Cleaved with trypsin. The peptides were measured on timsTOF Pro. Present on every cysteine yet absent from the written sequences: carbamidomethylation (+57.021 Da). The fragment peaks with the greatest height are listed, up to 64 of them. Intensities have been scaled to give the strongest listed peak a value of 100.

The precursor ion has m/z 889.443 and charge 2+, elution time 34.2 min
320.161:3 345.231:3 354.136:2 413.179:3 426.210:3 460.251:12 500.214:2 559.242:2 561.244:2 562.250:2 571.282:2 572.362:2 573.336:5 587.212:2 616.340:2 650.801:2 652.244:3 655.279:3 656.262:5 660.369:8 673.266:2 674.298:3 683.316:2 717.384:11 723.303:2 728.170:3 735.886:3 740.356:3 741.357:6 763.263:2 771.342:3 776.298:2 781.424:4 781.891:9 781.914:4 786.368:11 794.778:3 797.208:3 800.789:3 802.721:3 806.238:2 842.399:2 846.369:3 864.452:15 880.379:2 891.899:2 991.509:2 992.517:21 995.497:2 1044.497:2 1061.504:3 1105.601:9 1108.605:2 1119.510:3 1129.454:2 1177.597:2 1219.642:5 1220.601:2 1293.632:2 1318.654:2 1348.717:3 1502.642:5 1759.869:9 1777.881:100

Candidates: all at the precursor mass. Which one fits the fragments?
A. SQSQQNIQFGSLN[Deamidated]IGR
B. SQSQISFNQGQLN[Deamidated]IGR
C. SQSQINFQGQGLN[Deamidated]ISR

A
Matched fragment ions of the b and y series: 14 for A, 5 for B and 2 for C.

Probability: 98%
Assignments:
m/z 345.231: y3
m/z 413.179: b4-H2O
m/z 460.251: y4
m/z 559.242: b5
m/z 573.336: y5
m/z 655.279: b6-H2O
m/z 656.262: b6-NH3
m/z 660.369: y6
m/z 717.384: y7
m/z 781.891: y14++
m/z 786.368: b7
m/z 864.452: y8
m/z 992.517: y9
m/z 1061.504: b9
m/z 1105.601: y10
m/z 1219.642: y11
m/z 1318.654: b12
m/z 1777.881: precursor